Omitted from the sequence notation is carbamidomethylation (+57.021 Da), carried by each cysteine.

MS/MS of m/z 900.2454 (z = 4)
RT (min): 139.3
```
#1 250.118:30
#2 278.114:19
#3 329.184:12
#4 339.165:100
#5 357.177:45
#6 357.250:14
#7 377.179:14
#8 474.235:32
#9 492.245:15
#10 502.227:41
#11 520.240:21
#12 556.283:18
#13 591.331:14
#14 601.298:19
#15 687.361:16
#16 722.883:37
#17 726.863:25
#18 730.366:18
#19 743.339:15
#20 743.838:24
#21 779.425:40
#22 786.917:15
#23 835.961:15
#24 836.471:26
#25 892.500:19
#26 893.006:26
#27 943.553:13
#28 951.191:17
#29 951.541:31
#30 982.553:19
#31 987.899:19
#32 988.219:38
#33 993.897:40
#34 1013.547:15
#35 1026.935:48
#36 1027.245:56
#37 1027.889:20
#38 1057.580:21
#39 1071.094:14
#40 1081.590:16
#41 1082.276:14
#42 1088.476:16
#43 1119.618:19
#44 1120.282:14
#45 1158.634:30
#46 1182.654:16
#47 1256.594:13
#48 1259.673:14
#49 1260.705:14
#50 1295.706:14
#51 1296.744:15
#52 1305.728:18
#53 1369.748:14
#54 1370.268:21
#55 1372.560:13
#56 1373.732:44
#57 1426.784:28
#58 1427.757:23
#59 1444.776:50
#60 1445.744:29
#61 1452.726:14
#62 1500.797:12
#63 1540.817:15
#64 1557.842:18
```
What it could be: {"ELNYVQLEIDIKNEIIILANTTNTELKDLPK": "99%"}
Formula: C161H269N39O53
Theoretical neutral mass: 3596.9553 Da
Precursor error: -0.8 ppm
Intensity explained: 58%
Measured neutral mass: 3596.952 Da
Order taken from the database: E1-N3, E8-N13, E14-I15, T24-D28, L29-K31
Ions assigned: 250.118 (internal-NY-CO), 278.114 (internal-NY), 329.184 (a3), 339.165 (b3-H2O), 357.177 (b3), 357.250 (y3), 377.179 (internal-NYV), 492.245 (a4), 502.227 (b4-H2O), 520.240 (b4), 601.298 (b5-H2O), 687.361 (y12++), 722.883 (y13++), 779.425 (y14++), 786.917 (b13++), 835.961 (y15++), 892.500 (y16++), 893.006 (y16++ iso1), 943.553 (y8), 951.191 (y25+++), 993.897 (y26+++), 1026.935 (y27+++), 1057.580 (y9), 1158.634 (y10), 1182.654 (y21-NH3++), 1259.673 (y11), 1296.744 (y23-NH3++), 1369.748 (y24++), 1373.732 (y12), 1427.757 (y13-NH3), 1444.776 (y13), 1540.817 (y14-NH3), 1557.842 (y14)

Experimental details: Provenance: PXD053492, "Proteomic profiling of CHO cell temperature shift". Origin (species): Cricetulus griseus. The study asks how lowering culture temperature changes the proteome of a monoclonal antibody-producing CHO-K1 cell line. Shake-flask cultures were grown at 37 °C, and after 48 h some flasks were shifted to 31 °C while the others stayed at 37 °C. Cells were sampled for label-free LC-MS/MS proteomics. Sample conditions: strain: CHO-K1 (monoclonal antibody producing); material: cells; medium: SFM-II; treatment: 37 °C (no shift). Protein digestion was performed with trypsin. Fragmentation by HCD; spectra measured on Orbitrap Eclipse.